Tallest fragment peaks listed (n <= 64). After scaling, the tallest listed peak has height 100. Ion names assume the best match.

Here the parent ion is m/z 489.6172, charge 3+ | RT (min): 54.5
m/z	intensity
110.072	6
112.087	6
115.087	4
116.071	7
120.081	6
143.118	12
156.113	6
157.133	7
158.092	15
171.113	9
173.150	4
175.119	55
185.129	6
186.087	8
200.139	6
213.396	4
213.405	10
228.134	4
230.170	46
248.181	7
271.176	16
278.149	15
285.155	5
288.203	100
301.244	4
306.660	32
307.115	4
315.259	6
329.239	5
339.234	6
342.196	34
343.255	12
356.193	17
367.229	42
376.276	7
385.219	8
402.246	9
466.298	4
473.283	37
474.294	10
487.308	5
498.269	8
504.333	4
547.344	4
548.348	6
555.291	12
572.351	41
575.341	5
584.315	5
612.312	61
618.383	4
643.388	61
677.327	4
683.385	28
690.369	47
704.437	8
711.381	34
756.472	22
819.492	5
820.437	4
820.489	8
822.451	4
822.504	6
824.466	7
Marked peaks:
ion	m/z
immonium H	110.072
immonium R-NH3	112.087
internal AV-CO	143.118
internal LA-CO	157.133
y1-NH3+	158.092
internal AV	171.113
y1+	175.119
internal LA	185.129
internal AN	186.087
internal NI-CO	200.139
internal NI	228.134
cleaved tag	230.170
y2-NH3+	271.176
b3++	278.149
internal VAN	285.155
y2+	288.203
b4++	306.660
a1+	339.234
b5++	356.193
b1+	367.229
y3-NH3+	385.219
y3+	402.246
y4+	473.283
y4+ isotope	474.294
b2+	498.269
b3+	555.291
y5+	572.351
a4+	584.315
b4+	612.312
y6+	643.388
a5+	683.385
b5+	711.381
y7+	756.472
b6+	824.466
ID: [+229.1629]-HMGGVLAVANIR
Confidence in the match: 99%
Alternative assignments: none
Modifications: a TMT 6/10/11-plex tag on the N-terminus
Explained intensity: 76%
Bond coverage: 11 of 11
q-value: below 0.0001

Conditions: Derived from Equus caballus. The peptides result from digestion with trypsin. What were the spectra measured on? Q Exactive HF.